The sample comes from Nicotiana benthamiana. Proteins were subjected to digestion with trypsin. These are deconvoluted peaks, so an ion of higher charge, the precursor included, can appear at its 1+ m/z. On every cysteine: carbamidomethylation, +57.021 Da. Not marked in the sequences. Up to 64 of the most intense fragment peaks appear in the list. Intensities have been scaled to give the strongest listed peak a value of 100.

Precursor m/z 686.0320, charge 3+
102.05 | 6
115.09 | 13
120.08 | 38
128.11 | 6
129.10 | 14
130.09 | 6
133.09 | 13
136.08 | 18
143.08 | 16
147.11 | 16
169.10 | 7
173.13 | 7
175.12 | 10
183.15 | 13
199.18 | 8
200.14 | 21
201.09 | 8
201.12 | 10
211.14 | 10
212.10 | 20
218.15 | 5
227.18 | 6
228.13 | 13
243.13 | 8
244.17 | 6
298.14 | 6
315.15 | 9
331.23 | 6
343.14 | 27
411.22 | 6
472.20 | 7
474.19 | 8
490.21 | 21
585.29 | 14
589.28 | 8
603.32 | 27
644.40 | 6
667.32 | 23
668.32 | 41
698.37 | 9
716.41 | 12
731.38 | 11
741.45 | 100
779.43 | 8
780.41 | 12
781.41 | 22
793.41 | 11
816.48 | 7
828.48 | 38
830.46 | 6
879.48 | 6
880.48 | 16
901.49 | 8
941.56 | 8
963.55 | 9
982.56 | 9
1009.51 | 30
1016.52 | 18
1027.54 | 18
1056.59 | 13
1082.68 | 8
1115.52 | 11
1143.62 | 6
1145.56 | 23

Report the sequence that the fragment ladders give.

Precursor (3+) at m/z 686.0320: neutral mass 2055.074 Da.

y series read C-terminus first; origin at water plus a proton (19.018):
y1 147.11: +128.09 = K
y2 218.15: +71.04 = A
y3 331.23: +113.08 = L/I
y 644.40: +313.17 = an unresolved gap
y 741.45: +97.05 = P
y 828.48: +87.03 = S
y 941.56: +113.08 = L/I
y 1056.59: +115.03 = D
y 1143.62: +87.03 = S
From the last y ion to the whole peptide (MH+): 912.46 = an unresolved gap

b series, reading in from the N-terminus, initial value a proton (1.007):
b2 143.08: +142.07 = tentatively A + A
b 472.20: +329.12 = an unresolved gap
b 585.29: +113.09 = L/I
b 698.37: +113.08 = L/I
b 1115.52: +417.15 = an unresolved gap

Between the cleavages of b 698.37 and y 1143.62, by the precursor mass: 215.10 = a gap, perhaps N + T, or Q + S

Together the steps give [gap 142.07][gap 329.12]LL[gap 215.10]SDLSP[gap 313.17]LAK, with each open stretch written as its mass. Read L as L or I.

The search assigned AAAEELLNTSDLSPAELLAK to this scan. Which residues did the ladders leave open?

142.07: AA, 142.074 by calculation
329.12: AEE, 329.122 by calculation
215.10: NT, 215.091 by calculation
313.17: AEL, 313.164 by calculation
Whole peptide: calculated 2055.074 Da, measured 2055.074.

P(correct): 0.99
Peak identities: 102.05 = imm E, 115.09 = a_2, 129.10 = y_1-H2O, 130.09 = y_1-NH3, 143.08 = b_2, 147.11 = y_1, 200.14 = y_2-H2O, 201.12 = y_2-NH3, 218.15 = y_2, 298.14 = internal-PAE, 331.23 = y_3, 411.22 = internal-PAEL, 472.20 = b_5, 585.29 = b_6, 644.40 = y_6, 698.37 = b_7, 741.45 = y_7, 828.48 = y_8, 941.56 = y_9, 1056.59 = y_10, 1115.52 = b_11, 1143.62 = y_11